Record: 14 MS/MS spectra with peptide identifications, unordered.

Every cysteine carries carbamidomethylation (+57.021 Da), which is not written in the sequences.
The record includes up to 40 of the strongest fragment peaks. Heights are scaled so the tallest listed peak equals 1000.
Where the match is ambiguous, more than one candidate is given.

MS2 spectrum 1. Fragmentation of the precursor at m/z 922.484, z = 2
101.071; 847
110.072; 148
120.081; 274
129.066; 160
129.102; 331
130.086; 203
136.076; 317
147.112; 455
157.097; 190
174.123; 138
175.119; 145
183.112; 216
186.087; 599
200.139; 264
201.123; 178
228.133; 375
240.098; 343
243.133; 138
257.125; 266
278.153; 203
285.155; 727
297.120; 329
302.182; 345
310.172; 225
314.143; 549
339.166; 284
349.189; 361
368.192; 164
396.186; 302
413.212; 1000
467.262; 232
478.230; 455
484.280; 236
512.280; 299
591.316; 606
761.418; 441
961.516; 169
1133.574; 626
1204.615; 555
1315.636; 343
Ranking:
1. VGQQVQAGDSLGIIEAMK	high, 99%
Elemental formula: C78H134N22O27S
Intensity explained: 76%
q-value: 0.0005
Neutral mass: 1842.953 Da
Explained peaks:
- 101.071: Q immonium
- 129.066: internal AG
- 129.102: a2
- 130.086: y1-NH3
- 147.112: y1
- 157.097: b2
- 183.112: internal SL-H2O
- 186.087: internal GQ
- 200.139: internal QV-CO
- 201.123: internal SL
- 228.133: internal QV
- 243.133: internal IE
- 257.125: internal QQ
- 278.153: y2
- 285.155: b3
- 314.143: internal GQQ
- 349.189: y3
- 396.186: b4-NH3
- 413.212: b4
- 478.230: y4
- 512.280: b5
- 591.316: y5
- 761.418: y7
- 1133.574: y11
- 1204.615: y12
- 1315.636: y13-NH3

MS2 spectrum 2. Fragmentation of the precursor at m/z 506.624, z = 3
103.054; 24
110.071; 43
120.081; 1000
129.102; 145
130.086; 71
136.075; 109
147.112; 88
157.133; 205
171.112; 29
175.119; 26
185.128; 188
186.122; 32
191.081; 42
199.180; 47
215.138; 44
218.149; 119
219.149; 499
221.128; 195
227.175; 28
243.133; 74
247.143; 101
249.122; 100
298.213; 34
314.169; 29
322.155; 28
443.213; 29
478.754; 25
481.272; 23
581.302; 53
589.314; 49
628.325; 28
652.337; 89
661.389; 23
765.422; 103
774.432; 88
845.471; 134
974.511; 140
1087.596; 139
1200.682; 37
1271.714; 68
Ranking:
1. FVALLEAGKLEEAK	high, 99%
Elemental formula: C70H116N16O21
Intensity explained: 80%
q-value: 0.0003
Neutral mass: 1516.850 Da
Explained peaks:
- 120.081: F immonium
- 129.102: y1-H2O
- 130.086: y1-NH3
- 147.112: y1
- 157.133: internal AL-CO
- 171.112: internal VA
- 185.128: internal AL
- 186.122: internal GK
- 199.180: internal LL-CO
- 215.138: internal LE-CO
- 218.149: y2
- 219.149: a2
- 227.175: internal LL
- 243.133: internal LE
- 247.143: b2
- 298.213: internal ALL
- 314.169: internal LEA
- 443.213: internal LEEA
- 478.754: y9-H2O 2+
- 589.314: y5
- 774.432: y7
- 845.471: y8
- 974.511: y9
- 1087.596: y10
- 1200.682: y11
- 1271.714: y12

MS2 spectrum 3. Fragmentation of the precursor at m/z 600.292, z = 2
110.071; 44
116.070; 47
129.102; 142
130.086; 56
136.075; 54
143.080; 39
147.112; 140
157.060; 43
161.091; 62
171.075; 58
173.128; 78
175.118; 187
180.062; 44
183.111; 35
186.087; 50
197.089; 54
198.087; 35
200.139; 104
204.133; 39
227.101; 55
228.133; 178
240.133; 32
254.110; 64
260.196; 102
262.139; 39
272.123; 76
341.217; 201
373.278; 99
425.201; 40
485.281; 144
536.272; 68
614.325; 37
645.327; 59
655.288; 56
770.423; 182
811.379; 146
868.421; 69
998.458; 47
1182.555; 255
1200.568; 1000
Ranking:
1. TSTVGVTEYDK	high, 99%
Elemental formula: C51H82N12O21
Intensity explained: 20%
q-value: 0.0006
Neutral mass: 1198.569 Da
Explained peaks:
- 129.102: y1-H2O
- 130.086: y1-NH3
- 136.075: Y immonium
- 147.112: y1
- 161.091: a2
- 171.075: b2-H2O
- 262.139: y2
- 272.123: b3-H2O
- 425.201: y3
- 655.288: y5
- 811.379: y7

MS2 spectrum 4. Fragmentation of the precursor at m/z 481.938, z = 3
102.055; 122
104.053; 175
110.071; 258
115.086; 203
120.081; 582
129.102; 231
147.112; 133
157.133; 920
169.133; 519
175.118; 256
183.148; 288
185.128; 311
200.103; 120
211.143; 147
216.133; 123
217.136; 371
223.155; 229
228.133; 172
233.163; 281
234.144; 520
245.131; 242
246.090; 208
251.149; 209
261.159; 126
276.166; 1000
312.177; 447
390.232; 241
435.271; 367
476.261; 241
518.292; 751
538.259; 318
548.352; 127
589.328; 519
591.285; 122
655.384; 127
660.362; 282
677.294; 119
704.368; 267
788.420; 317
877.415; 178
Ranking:
1. ALMGGLLGAAAGAGVSK	high, 99%
Elemental formula: C62H110N18O19S
Intensity explained: 43%
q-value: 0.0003
Neutral mass: 1442.792 Da
Explained peaks:
- 104.053: M immonium
- 129.102: y1-H2O
- 147.112: y1
- 157.133: a2
- 185.128: b2
- 200.103: internal GAA
- 216.133: y2-H2O
- 228.133: internal GGL
- 234.144: y2
- 246.090: internal MGG
- 390.232: y4
- 476.261: p-NH3 3+
- 518.292: y6
- 589.328: y7
- 660.362: y8
- 788.420: y10

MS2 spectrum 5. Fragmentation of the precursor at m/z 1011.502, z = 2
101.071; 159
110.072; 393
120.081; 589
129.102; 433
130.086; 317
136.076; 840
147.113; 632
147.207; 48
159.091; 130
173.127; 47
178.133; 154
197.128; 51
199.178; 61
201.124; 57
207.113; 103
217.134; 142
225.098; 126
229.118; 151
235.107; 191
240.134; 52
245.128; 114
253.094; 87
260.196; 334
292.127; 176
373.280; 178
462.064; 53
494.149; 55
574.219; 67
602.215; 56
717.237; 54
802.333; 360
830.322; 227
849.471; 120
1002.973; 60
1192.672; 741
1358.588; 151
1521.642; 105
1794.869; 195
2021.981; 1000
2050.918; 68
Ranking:
1. IDFSDDHPFVNAYQLLK	high, 99%
Elemental formula: C94H136N22O28
Intensity explained: 88%
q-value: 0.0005
Neutral mass: 2020.989 Da
Explained peaks:
- 101.071: Q immonium
- 110.072: H immonium
- 120.081: F immonium
- 129.102: y1-H2O
- 130.086: y1-NH3
- 136.076: Y immonium
- 147.113: y1
- 201.124: a2
- 207.113: internal FS-CO
- 217.134: internal PF-CO
- 225.098: internal DH-CO
- 229.118: b2
- 235.107: internal FS
- 245.128: internal PF
- 253.094: internal DH
- 260.196: y2
- 292.127: internal YQ
- 373.280: y3
- 802.333: a7
- 830.322: b7
- 849.471: y7
- 1002.973: p-NH3 2+
- 1192.672: y10
- 1358.588: b12
- 1521.642: b13
- 2021.981: p

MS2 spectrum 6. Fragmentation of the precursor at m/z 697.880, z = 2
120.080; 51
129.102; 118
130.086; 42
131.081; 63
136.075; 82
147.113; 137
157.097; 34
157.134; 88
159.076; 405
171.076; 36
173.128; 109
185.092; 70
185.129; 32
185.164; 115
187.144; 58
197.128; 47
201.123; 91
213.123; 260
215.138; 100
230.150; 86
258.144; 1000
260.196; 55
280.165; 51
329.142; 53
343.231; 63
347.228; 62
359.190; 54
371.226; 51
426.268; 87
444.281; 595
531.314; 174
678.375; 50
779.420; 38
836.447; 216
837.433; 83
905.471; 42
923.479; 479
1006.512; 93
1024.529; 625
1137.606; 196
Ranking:
1. TGVITSGTFSPSLK	high, 99%
Elemental formula: C62H103N15O21
Intensity explained: 87%
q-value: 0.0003
Neutral mass: 1393.745 Da
Explained peaks:
- 120.080: F immonium
- 129.102: y1-H2O
- 130.086: y1-NH3
- 131.081: a2
- 147.113: y1
- 157.097: internal GV
- 159.076: b2
- 173.128: internal SL-CO
- 185.092: internal SP
- 187.144: internal IT-CO
- 197.128: internal IT-H2O
- 201.123: internal SL
- 215.138: internal IT
- 230.150: a3
- 258.144: b3
- 260.196: y2
- 343.231: a4
- 347.228: y3
- 359.190: internal ITSG
- 371.226: b4
- 426.268: y4-H2O
- 444.281: y4
- 531.314: y5
- 678.375: y6
- 779.420: y7
- 836.447: y8
- 905.471: y9-H2O
- 923.479: y9
- 1006.512: y10-H2O
- 1024.529: y10
- 1137.606: y11

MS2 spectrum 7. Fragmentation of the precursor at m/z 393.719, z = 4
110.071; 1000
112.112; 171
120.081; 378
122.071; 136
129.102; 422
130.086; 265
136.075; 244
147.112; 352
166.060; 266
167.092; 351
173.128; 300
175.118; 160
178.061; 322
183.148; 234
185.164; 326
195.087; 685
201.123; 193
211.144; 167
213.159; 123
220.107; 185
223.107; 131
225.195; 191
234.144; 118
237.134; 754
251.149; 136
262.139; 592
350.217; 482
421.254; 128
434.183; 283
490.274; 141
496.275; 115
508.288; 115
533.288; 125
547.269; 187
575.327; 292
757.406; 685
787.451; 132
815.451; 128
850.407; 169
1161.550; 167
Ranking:
1. VHLASIGHPLLGDDK	high, 99%
Elemental formula: C70H114N20O21
Intensity explained: 69%
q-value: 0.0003
Neutral mass: 1570.847 Da
Explained peaks:
- 110.071: H immonium
- 129.102: y1-H2O
- 130.086: y1-NH3
- 147.112: y1
- 167.092: internal GH-CO
- 173.128: internal SI-CO
- 183.148: internal PL-CO
- 195.087: internal GH
- 201.123: internal SI
- 211.144: internal PL
- 237.134: b2
- 251.149: internal HL
- 262.139: y2
- 350.217: b3
- 421.254: b4
- 434.183: y4
- 490.274: b5-H2O
- 496.275: internal PLLGD
- 508.288: b5
- 547.269: y5
- 757.406: y7
- 787.451: a8
- 815.451: b8

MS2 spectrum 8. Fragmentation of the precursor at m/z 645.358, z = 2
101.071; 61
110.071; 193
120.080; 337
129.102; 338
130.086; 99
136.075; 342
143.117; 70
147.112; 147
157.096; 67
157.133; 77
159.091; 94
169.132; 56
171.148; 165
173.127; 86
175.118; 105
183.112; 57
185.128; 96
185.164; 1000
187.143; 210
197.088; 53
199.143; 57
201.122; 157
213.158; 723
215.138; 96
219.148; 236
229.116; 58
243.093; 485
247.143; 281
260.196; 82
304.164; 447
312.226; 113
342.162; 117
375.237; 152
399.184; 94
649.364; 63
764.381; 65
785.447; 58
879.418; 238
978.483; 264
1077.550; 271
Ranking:
1. VIVVDDNFQLK	high, 99%
Elemental formula: C59H96N14O18
Intensity explained: 52%
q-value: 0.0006
Neutral mass: 1288.701 Da
Explained peaks:
- 101.071: Q immonium
- 120.080: F immonium
- 129.102: y1-H2O
- 130.086: y1-NH3
- 147.112: y1
- 171.148: internal VV-CO
- 185.164: a2
- 199.143: internal VV
- 213.158: b2
- 260.196: y2
- 312.226: b3
- 649.364: y5
- 764.381: y6
- 879.418: y7
- 978.483: y8
- 1077.550: y9

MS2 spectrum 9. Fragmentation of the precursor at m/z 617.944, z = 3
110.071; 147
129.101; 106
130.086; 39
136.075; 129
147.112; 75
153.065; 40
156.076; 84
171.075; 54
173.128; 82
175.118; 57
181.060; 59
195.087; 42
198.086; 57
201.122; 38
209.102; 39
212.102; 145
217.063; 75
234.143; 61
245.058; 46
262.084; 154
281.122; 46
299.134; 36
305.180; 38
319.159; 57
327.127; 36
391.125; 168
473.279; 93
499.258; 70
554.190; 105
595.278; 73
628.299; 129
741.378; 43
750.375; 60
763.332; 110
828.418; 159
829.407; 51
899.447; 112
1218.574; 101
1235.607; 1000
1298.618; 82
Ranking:
1. M(+15.99)NEYPNSTASIEGHASK	high, 99%
Elemental formula: C76H118N22O30S
Intensity explained: 45%
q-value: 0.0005
Neutral mass: 1850.810 Da
Explained peaks:
- 110.071: H immonium
- 129.101: y1-H2O
- 130.086: y1-NH3
- 136.075: Y immonium
- 147.112: y1
- 198.086: b2-CH4SO
- 234.143: y2
- 245.058: b2-NH3
- 262.084: b2
- 281.122: internal PNS-H2O
- 299.134: internal PNS
- 305.180: y3
- 327.127: b3-CH4SO
- 391.125: b3
- 499.258: y5
- 554.190: b4
- 628.299: y6
- 741.378: y7
- 828.418: y8
- 899.447: y9
- 1298.618: y13

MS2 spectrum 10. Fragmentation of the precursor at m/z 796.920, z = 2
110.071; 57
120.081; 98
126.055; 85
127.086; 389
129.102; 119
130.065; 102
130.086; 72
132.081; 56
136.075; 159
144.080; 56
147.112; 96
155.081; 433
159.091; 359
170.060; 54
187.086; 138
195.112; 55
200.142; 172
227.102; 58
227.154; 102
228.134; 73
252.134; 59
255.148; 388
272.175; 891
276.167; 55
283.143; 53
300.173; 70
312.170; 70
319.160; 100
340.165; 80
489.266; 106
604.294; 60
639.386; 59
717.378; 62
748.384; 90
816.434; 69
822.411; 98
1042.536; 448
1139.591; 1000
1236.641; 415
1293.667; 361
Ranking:
1. WIGPPPEVIDAVGDK	high, 99%
Elemental formula: C74H113N17O22
Intensity explained: 73%
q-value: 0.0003
Neutral mass: 1591.825 Da
Explained peaks:
- 127.086: internal GP-CO
- 129.102: y1-H2O
- 130.086: y1-NH3
- 147.112: y1
- 155.081: internal GP
- 159.091: W immonium
- 195.112: internal PP
- 227.102: internal PE
- 228.134: internal AVG
- 252.134: internal GPP
- 272.175: a2
- 300.173: b2
- 319.160: y3
- 489.266: y5
- 604.294: y6
- 717.378: y7
- 816.434: y8
- 1042.536: y10
- 1139.591: y11
- 1236.641: y12
- 1293.667: y13

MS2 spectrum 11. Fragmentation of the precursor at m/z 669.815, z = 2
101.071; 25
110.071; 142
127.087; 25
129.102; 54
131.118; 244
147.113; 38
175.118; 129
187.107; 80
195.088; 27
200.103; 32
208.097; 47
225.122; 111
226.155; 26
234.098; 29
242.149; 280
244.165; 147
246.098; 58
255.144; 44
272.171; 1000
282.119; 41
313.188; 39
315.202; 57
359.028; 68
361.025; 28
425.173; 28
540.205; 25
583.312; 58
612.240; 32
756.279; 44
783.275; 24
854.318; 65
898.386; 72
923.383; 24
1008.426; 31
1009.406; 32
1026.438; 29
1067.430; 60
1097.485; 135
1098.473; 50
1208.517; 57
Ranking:
1. LQAQDDTHDAPK	high, 99%
Elemental formula: C55H87N17O22
Intensity explained: 37%
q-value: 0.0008
Neutral mass: 1337.615 Da
Explained peaks:
- 101.071: Q immonium
- 110.071: H immonium
- 129.102: y1-H2O
- 147.113: y1
- 225.122: b2-NH3
- 226.155: y2-H2O
- 242.149: b2
- 244.165: y2
- 313.188: b3
- 315.202: y3
- 425.173: internal THDA
- 898.386: y8
- 1008.426: y9-H2O
- 1009.406: y9-NH3
- 1026.438: y9
- 1097.485: y10
- 1208.517: y11-NH3

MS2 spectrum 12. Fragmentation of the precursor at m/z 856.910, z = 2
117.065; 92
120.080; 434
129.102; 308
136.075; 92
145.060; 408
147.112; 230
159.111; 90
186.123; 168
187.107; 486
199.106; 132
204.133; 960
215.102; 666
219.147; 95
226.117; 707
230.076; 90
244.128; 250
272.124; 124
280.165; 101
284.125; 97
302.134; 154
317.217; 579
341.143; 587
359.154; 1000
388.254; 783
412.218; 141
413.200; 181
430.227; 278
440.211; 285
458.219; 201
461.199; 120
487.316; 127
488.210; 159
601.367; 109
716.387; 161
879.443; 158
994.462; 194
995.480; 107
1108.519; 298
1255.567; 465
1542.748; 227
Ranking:
1. GSVDVFNDYDNVALGK	high, 99%
Elemental formula: C75H113N19O27
Intensity explained: 80%
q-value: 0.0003
Neutral mass: 1711.805 Da
Explained peaks:
- 117.065: a2
- 120.080: F immonium
- 129.102: y1-H2O
- 136.075: Y immonium
- 145.060: b2
- 147.112: y1
- 186.123: y2-H2O
- 187.107: y2-NH3
- 204.133: y2
- 215.102: internal VD
- 226.117: b3-H2O
- 230.076: internal ND
- 244.128: b3
- 284.125: internal SVD-H2O
- 302.134: internal SVD
- 317.217: y3
- 341.143: b4-H2O
- 359.154: b4
- 388.254: y4
- 430.227: a5
- 440.211: b5-H2O
- 458.219: b5
- 601.367: y6
- 716.387: y7
- 1108.519: y10

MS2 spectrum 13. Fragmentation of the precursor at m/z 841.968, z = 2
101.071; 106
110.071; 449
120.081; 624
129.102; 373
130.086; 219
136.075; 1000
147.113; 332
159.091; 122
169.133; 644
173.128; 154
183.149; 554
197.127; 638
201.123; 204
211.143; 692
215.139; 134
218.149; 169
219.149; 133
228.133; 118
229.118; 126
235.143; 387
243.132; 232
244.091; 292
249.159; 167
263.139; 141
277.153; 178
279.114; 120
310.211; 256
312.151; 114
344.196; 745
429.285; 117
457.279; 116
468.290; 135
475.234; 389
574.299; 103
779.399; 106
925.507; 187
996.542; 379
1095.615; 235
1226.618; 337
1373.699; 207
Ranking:
1. IPVFMVATLQDHIAK	high, 99%
Elemental formula: C78H127N19O20S
Intensity explained: 70%
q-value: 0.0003
Neutral mass: 1681.921 Da
Explained peaks:
- 101.071: Q immonium
- 110.071: H immonium
- 120.081: F immonium
- 129.102: y1-H2O
- 130.086: y1-NH3
- 147.113: y1
- 169.133: internal PV-CO
- 183.149: a2
- 197.127: internal PV
- 201.123: y2-NH3
- 211.143: b2
- 215.139: internal TL
- 218.149: y2
- 244.091: internal QD
- 279.114: internal FM
- 310.211: b3
- 344.196: internal PVF
- 429.285: a4
- 457.279: b4
- 468.290: y4
- 475.234: internal PVFM
- 574.299: internal PVFMV
- 925.507: y8
- 996.542: y9
- 1095.615: y10

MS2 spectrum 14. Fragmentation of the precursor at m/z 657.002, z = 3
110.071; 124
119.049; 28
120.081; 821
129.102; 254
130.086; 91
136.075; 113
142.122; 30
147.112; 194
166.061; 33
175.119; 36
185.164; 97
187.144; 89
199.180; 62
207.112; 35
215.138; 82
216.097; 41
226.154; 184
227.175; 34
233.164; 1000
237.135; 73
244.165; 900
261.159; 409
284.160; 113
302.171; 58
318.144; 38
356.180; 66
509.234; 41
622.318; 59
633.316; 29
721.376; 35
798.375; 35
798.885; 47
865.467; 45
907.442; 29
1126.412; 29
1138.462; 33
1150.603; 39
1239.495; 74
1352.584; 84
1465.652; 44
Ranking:
1. FIITNDDGEVHEELIPK	fairly high, 90%
Elemental formula: C88H137N21O30
Intensity explained: 82%
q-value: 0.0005
Neutral mass: 1967.984 Da
Explained peaks:
- 110.071: H immonium
- 120.081: F immonium
- 129.102: y1-H2O
- 130.086: y1-NH3
- 147.112: y1
- 187.144: internal IT-CO
- 199.180: internal II-CO
- 215.138: internal IT
- 216.097: internal TN
- 226.154: y2-H2O
- 227.175: internal II
- 233.164: a2
- 237.135: internal VH
- 244.165: y2
- 261.159: b2
- 509.234: internal HEEL
- 633.316: y11 2+
- 798.375: y14 2+
- 865.467: y7
- 1150.603: y10
- 1352.584: b12-H2O

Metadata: The peptides result from digestion with trypsin. For these measurements the instrument was Q Exactive. Fragment peaks have been charge-reduced to 1+ wherever their charge could be determined.